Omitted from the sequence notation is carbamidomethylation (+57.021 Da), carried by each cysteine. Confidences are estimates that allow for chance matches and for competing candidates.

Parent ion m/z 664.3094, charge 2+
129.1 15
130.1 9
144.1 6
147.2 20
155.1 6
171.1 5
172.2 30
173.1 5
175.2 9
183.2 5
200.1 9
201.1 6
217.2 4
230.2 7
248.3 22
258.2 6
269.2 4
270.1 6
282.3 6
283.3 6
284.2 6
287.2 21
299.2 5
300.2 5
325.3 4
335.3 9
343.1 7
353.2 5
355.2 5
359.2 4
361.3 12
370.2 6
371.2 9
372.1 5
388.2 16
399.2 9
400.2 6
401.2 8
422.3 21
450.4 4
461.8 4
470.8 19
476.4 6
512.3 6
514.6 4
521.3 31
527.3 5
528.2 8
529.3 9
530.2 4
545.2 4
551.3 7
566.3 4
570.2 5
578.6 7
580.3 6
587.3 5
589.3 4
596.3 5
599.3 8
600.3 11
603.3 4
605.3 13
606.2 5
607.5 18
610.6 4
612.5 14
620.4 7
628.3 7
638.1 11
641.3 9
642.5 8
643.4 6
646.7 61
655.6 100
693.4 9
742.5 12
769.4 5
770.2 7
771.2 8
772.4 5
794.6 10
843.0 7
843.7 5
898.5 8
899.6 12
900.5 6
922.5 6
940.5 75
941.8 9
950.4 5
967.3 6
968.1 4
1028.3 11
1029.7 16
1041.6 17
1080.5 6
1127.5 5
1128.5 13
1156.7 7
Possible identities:
1. NGDTPTHEDLTK (confidence 99%)
Modifications: none; Formula: C54H86N16O23; Precursor error: -0.7 ppm; Matched intensity: 49%; Bond coverage: 11 of 11; Source protein: Protein 4.1 (EPB41, P11171); Protein positions: 57-68; Measured neutral mass: 1326.604 Da; Order taken from the database: none
Assignments:
parent-H2O(2+) 655.6
y8 940.5
y9(2+) 521.3
b2 172.2
y2 248.3
y7(2+) 422.3
b3 287.2
y1 147.2
y8(2+) 470.8
y11(2+) 607.5
y9 1041.6
b4 388.2
y1-H2O 129.1
y5 605.3
y6 742.5
y3 361.3
b4-NH3 371.2
y2-H2O 230.2
y10 1156.7
b4-H2O 370.2
b10 1080.5
b2-NH3 155.1
y4 476.4
y8-H2O 922.5
a2 144.1
b3-NH3 270.1
y5 isotope 606.2
b9-NH3 950.4
b3-H2O 269.2

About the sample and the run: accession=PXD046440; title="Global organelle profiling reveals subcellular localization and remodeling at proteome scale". Species in the dataset: Homo sapiens and Human coronavirus OC43. Recorded for this sample: strain: HEK293; material: cells. The digest was prepared with trypsin. Fragmentation: HCD; instrument: Orbitrap Fusion Lumos. MS2 resolution: low (0.5 m/z tolerance).